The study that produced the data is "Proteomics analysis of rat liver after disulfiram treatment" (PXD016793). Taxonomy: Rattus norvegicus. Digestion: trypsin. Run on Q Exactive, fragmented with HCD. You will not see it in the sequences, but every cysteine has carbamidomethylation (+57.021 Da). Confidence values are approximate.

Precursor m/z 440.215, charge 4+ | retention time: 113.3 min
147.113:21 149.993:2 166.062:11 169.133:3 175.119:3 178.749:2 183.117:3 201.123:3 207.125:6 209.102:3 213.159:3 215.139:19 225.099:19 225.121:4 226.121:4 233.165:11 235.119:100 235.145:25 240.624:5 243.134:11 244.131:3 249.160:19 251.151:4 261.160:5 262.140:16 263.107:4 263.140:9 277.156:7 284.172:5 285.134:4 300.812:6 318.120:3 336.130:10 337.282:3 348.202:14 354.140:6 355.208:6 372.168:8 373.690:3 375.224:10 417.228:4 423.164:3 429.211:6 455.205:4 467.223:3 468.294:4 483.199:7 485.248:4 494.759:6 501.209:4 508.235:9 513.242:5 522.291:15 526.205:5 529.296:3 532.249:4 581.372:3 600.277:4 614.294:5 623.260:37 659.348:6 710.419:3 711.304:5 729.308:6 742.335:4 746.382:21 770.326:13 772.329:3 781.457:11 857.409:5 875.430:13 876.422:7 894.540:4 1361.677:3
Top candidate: PHLCDFLESHFLDK
Certainty: very strong
Other candidates: -
Formula: C80H116N20O23S
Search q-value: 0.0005
Ion assignments: 147.113 y_1, 262.140 y_2, 375.224 y_3, 522.291 y_4, 659.348 y_5, 746.382 y_6, 373.690 y_6++, 875.430 y_7, 494.759 y_8++, 235.119 b_2, 348.202 b_3, 508.235 b_4, 623.260 b_5, 770.326 b_6, 244.131 y_2-H2O, 857.409 y_7-H2O, 429.211 y_7-H2O++, 207.125 a_2, 742.335 a_6, 215.139 internal LE-CO, 225.099 internal SH, 225.121 internal LE-H2O, 233.165 internal FL-CO, 243.134 internal LE, 251.151 internal HL, 261.160 internal FL, 285.134 internal HF, 336.130 internal ESH-H2O, 354.140 internal ESH, 372.168 internal SHF, 467.223 internal LESH, 485.248 internal SHFL, 501.209 internal ESHF, 513.242 internal HFLD, 526.205 internal HLCD